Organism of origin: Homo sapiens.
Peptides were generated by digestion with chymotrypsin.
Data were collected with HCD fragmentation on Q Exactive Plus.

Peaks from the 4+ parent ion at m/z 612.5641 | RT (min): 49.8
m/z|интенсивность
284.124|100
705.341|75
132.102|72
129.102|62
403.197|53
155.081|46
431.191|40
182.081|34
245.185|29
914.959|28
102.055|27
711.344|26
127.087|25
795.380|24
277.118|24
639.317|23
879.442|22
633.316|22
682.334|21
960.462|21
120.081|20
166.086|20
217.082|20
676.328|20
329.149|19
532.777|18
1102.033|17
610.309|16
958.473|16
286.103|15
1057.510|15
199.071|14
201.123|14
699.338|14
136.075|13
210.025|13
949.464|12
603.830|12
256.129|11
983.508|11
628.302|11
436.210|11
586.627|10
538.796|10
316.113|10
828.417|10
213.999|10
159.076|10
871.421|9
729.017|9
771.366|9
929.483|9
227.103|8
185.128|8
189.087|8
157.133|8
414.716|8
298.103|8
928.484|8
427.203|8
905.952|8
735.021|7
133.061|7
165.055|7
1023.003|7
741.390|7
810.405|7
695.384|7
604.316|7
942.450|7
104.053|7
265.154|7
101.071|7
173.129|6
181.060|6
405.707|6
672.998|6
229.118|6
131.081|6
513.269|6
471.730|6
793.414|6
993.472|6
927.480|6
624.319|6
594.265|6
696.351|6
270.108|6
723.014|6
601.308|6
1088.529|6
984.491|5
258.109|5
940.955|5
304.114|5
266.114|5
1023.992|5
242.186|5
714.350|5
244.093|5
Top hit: KAGQENISVSKRDTAGDASESALL
Assignment confidence: confident
Calculated monoisotopic mass: 2446.2300 Da
Precursor error: -1.1 ppm
Matched intensity: 32%
Backbone bonds with an ion: 12 of 23
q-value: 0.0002
Observed mass: 2446.227 Da
Order not fixed by the main ion series: K1-N6, S10-A15, G16-D17
Interpreted peaks: imm. Q 101.071 | imm. E 102.055 | b3-H2O^2+ 120.081 | y1 132.102 | int AGD 244.093 | y2 245.185 | int SES-H2O 286.103 | int SES 304.114 | b8-H2O^2+ 405.707 | b8^2+ 414.716 | b17^3+ 586.627 | y6-H2O 601.308 | b18^3+ 610.309 | b6 628.302 | b19^3+ 639.317 | b20^3+ 682.334 | b21^3+ 711.344 | b22^3+ 735.021 | b7 741.390 | b15^2+ 793.414 | y16^2+ 810.405 | b8 828.417 | b17^2+ 879.442 | b18-H2O^2+ 905.952 | b18^2+ 914.959 | b9 927.480 | b19-H2O^2+ 949.464 | b19^2+ 958.473 | b20^2+ 1023.003 | b21-H2O^2+ 1057.510 | b22^2+ 1102.033